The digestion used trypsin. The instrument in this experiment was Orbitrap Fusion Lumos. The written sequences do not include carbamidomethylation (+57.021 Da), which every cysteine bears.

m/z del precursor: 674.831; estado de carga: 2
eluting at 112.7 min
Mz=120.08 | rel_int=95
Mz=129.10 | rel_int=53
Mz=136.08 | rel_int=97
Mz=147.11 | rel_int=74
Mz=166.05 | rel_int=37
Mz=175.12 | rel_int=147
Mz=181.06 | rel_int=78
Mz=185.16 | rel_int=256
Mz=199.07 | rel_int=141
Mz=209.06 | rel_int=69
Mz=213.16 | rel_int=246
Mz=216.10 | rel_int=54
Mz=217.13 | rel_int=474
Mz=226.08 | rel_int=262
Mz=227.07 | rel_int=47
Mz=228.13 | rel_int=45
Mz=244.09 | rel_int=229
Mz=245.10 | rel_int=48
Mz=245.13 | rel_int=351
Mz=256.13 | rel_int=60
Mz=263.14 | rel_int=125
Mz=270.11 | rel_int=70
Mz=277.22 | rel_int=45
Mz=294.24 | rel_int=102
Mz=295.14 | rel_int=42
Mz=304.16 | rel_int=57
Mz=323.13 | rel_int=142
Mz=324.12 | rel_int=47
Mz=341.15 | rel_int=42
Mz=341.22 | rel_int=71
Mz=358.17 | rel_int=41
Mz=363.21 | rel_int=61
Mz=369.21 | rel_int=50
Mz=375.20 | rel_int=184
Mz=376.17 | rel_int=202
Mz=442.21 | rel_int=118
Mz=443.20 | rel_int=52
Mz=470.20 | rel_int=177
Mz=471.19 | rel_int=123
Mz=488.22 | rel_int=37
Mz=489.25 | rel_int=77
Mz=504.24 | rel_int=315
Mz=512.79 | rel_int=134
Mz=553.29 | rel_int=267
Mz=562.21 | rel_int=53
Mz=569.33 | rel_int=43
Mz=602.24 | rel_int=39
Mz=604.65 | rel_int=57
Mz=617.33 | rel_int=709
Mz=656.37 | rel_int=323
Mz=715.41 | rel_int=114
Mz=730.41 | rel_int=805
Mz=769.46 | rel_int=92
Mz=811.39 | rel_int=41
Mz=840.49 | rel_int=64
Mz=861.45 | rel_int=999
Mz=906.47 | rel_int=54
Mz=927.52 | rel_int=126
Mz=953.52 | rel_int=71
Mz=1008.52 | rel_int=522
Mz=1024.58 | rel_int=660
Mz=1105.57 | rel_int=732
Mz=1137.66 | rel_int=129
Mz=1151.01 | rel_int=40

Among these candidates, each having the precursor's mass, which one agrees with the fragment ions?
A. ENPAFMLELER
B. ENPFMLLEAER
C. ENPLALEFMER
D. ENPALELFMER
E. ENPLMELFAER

ENPFMLLEAER, choice B.

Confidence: almost certain
What each peak is: 175.12 (y1) | 304.16 (y2) | 375.20 (y3) | 504.24 (y4) | 617.33 (y5) | 730.41 (y6) | 861.45 (y7) | 1008.52 (y8) | 1105.57 (y9) | 553.29 (y9^2+) | 244.09 (b2) | 341.15 (b3) | 488.22 (b4) | 358.17 (y3-17) | 226.08 (b2-18) | 227.07 (b2-17) | 323.13 (b3-18) | 324.12 (b3-17) | 470.20 (b4-18) | 471.19 (b4-17) | 216.10 (a2) | 217.13 (internal PF-28) | 245.13 (internal PF) | 376.17 (internal PFM) | 489.25 (internal PFML) | 120.08 (Imm-F)